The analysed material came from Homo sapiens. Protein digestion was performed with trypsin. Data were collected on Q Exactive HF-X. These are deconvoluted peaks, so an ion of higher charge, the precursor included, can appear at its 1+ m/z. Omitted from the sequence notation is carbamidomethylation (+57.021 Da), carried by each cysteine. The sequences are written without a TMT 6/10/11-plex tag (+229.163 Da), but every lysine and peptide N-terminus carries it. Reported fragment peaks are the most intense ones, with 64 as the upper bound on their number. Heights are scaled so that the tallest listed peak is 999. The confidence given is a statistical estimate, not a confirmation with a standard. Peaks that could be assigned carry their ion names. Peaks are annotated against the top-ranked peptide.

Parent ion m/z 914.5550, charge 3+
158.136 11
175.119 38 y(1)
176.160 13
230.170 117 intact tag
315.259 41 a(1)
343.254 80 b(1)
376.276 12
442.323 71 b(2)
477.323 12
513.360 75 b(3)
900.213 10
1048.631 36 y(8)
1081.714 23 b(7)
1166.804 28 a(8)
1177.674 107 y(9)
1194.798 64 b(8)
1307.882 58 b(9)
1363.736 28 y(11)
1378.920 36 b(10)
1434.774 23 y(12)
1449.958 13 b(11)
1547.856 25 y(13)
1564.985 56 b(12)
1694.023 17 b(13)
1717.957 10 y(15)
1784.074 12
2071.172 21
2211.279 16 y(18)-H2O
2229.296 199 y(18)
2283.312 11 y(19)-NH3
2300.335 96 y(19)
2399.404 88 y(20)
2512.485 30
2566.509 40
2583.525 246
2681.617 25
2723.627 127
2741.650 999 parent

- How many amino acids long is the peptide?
  21 residues.

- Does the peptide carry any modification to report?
  No modifications to list.

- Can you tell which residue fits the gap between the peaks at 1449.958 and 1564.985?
  A residue mass of 115.027, that of aspartate (D), matches the observed gap of 115.027.

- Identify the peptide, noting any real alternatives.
  IVAPGKGILAADESTGSIAKR
Confidence in the match: very high
Alternative assignments: -

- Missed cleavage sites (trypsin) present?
  Missed after K6 and K20; count 2.

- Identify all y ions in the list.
  y1, y8, y9, y11, y12, y13, y15, y18, y19 and y20.